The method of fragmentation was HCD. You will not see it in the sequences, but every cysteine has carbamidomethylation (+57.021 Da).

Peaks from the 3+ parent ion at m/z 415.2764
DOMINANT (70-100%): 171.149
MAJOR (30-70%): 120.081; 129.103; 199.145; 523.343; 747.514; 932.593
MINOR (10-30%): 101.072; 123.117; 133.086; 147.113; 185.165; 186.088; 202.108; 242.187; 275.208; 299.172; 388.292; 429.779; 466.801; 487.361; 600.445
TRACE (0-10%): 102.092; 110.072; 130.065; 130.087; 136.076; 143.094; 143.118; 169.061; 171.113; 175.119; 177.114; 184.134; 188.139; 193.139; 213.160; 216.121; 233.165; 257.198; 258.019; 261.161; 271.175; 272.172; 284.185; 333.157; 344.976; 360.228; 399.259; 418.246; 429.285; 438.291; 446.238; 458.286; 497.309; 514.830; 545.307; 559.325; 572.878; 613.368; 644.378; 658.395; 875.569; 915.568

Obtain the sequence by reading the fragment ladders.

Precursor m/z 415.2764 at 3+ works out to 1242.807 Da neutral mass.

With water plus a proton (19.018) as the starting point, the y ladder from the C-terminus reads:
y1 147.113: +128.095 = K
y2 275.208: +128.095 = K
y3 388.292: +113.084 = L/I
y4 487.361: +99.069 = V
y5 600.445: +113.084 = L/I
y6 747.514: +147.069 = F
y7 875.569: +128.055 = Q
y8 932.593: +57.024 = G
Whole peptide (MH+) minus the last y ion: 311.22 = a gap, not read here

The b series goes from the N-terminus, and its starting value is a proton (1.007):
b2 199.145: +198.138 = tentatively V + V
b(n) 497.309: +298.164 = a gap, not read here
b(n) 644.378: +147.069 = F

Joining the ladders at b 199.145 and y 932.593: 113.08 = L/I

Reading, N- to C-terminus: [gap 198.138]LGQFLVLKK (unresolved stretches are given as masses). Mass does not tell L from I, so L stands for either.

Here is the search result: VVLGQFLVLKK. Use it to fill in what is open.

The gap of 198.138 is VV, calculated 198.137.
The whole peptide comes to 1242.806 Da, against 1242.807 measured.

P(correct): 0.99
Peak identities:
  101.072 immonium Q
  120.081 immonium F
  129.103 y1-H2O
  130.087 y1-NH3
  143.118 internal LG-CO
  147.113 y1
  171.113 internal LG
  171.149 a2
  185.165 internal VL-CO
  186.088 internal GQ
  199.145 b2
  213.160 internal VL
  233.165 internal FL-CO
  242.187 internal LK
  257.198 y2-H2O
  261.161 internal FL
  275.208 y2
  299.172 internal LGQ
  333.157 internal GQF
  360.228 internal FLV
  388.292 y3
  429.779 y7-NH3 2+
  438.291 y7 2+
  446.238 internal LGQF
  458.286 y8-NH3 2+
  466.801 y8 2+
  487.361 y4
  497.309 b5
  514.830 y9-NH3 2+
  523.343 y9 2+
  572.878 y10 2+
  600.445 y5
  644.378 b6
  747.514 y6
  875.569 y7
  915.568 y8-NH3
  932.593 y8